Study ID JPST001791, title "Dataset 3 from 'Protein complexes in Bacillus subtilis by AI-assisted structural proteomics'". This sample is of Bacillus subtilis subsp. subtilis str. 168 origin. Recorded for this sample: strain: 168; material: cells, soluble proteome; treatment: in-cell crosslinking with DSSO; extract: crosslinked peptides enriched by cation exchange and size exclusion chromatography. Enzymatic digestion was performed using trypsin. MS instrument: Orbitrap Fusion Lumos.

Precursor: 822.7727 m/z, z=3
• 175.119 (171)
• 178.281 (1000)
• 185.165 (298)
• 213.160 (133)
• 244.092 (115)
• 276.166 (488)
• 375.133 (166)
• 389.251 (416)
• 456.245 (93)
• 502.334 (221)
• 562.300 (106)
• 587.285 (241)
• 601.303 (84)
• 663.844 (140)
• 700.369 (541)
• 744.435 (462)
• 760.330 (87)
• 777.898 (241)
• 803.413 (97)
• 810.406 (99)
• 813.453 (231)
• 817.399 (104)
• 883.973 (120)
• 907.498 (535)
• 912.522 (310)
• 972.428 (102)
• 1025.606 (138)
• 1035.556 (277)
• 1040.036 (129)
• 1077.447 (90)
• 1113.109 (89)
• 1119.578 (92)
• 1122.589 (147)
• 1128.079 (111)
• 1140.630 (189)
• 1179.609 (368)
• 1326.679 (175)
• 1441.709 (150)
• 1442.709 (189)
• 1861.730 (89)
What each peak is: 175.119 y1 +R, 276.166 y2 +T, 389.251 y3 +I, 502.334 y4 +L, 744.435 y6 +NQ, 907.498 y7 +Y, 1035.556 y8 +Q, 1122.589 y9 +S, 1179.609 y10 +G, 1326.679 y11 +F, 663.844 y11++, 1441.709 y12 +D, 777.898 y13++ +L, 883.973 y15++ +LV, 213.160 b2 +LV, 456.245 b4 +NE, 587.285 b5 +M, 700.369 b6 +I, 813.453 b7 +L, 912.522 b8 +V, 1025.606 b9 +L, 1140.630 b10 +D, 185.165 a2, 244.092 internal NE, 375.133 internal NEM, 1442.709 y12 13C
Hits:
1) LVNEMILVLDFGSQYNQLITR [0.99]
Molecular formula: C111H180N28O33S
Calculated monoisotopic mass: 2465.2988 Da
Bond coverage: 17 of 20